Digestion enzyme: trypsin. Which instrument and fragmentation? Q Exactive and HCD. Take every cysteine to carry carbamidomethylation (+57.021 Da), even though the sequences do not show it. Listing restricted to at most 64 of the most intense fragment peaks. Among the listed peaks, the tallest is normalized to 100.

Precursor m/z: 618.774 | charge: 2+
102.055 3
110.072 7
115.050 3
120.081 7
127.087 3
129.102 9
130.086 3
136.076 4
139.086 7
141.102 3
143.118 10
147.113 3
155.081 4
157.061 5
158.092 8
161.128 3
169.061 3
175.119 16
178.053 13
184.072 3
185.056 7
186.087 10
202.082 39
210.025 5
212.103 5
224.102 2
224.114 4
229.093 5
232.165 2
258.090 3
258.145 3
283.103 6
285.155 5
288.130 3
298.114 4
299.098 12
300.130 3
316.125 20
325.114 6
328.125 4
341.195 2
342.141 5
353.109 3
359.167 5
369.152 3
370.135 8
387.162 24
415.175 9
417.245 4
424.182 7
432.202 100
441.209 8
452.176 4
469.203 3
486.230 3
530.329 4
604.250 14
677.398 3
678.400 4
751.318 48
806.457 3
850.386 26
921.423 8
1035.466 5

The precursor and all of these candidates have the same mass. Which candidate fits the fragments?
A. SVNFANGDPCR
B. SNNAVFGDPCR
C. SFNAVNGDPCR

Answer: B

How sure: near certain, 99%
Matched peaks: [(432.20, "y3"), (751.32, "y6"), (202.08, "b2"), (850.39, "y7"), (387.16, "b4"), (316.13, "b3"), (175.12, "y1"), (604.25, "y5"), (299.10, "b3-NH3"), (186.09, "NA internal"), (415.18, "y3-NH3"), (370.14, "b4-NH3"), (921.42, "y8"), (158.09, "y1-NH3"), (185.06, "b2-NH3"), (120.08, "imm(F)"), (1035.47, "y9"), (229.09, "NN internal"), (285.16, "NAV internal"), (359.17, "a4"), (298.11, "b3-H2O"), (369.15, "b4-H2O"), (300.13, "NNA internal"), (288.13, "a3"), (486.23, "b5"), (469.20, "b5-NH3"), (184.07, "b2-H2O"), (258.09, "PC internal")]